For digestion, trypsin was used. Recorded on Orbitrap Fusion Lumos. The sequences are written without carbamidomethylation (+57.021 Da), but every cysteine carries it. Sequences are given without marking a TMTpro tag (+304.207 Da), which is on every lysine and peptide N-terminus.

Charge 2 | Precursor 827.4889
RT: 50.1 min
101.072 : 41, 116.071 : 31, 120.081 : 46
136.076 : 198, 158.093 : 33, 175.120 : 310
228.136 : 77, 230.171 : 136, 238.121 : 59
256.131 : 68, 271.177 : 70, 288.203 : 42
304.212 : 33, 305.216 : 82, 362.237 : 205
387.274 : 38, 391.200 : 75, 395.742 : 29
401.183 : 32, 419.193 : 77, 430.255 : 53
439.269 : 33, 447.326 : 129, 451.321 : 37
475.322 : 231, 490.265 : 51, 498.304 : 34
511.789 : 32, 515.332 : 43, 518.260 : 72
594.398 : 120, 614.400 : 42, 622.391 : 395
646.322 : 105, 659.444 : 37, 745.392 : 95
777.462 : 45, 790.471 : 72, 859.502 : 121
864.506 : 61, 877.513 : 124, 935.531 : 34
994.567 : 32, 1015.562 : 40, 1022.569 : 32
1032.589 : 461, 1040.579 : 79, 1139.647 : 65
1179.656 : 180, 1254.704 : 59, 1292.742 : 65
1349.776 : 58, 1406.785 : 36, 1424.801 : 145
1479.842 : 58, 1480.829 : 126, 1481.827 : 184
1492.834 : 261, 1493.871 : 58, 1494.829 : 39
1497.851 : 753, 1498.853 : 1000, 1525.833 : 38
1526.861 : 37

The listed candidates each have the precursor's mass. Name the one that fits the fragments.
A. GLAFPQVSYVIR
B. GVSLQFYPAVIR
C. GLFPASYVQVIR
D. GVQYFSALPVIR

The answer is C, GLFPASYVQVIR. The number of matched b and y ions is 10 for A, 6 for B, 16 for C and 6 for D.

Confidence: very strong
Ion assignments: imm. Q = 101.07 | imm. F = 120.08 | imm. Y = 136.08 | y(1)-17 = 158.09 | y(1) = 175.12 | internal VQ = 228.14 | internal PAS-18 = 238.12 | internal PAS = 256.13 | y(2)-17 = 271.18 | y(2) = 288.20 | intact tag = 305.22 | b(1) = 362.24 | y(3) = 387.27 | internal YVQ = 391.20 | internal PASY = 419.19 | a(2) = 447.33 | b(2) = 475.32 | internal YVQV = 490.27 | y(4)-17 = 498.30 | y(4) = 515.33 | internal PASYV = 518.26 | a(3) = 594.40 | y(5) = 614.40 | b(3) = 622.39 | internal PASYVQ = 646.32 | y(6) = 777.46 | b(6)-18 = 859.50 | b(6) = 877.51 | y(8) = 935.53 | y(9)-17 = 1015.56 | b(7)-18 = 1022.57 | y(9) = 1032.59 | b(7) = 1040.58 | b(8) = 1139.65 | y(10) = 1179.66 | y(11) = 1292.74